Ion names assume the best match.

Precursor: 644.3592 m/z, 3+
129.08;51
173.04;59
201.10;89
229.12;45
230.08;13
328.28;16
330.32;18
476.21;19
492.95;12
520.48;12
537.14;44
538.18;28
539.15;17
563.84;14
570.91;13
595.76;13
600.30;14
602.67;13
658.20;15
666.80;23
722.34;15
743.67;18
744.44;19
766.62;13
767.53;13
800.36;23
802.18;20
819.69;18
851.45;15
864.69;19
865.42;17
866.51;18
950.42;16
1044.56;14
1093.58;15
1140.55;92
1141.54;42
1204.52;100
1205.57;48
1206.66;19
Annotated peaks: no assignments
Assignment: none found
Neutral mass: 1930.056 Da

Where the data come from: Species in the dataset: Rattus norvegicus and Mus musculus. Fragments were measured at unit resolution, so match them within 0.5 m/z.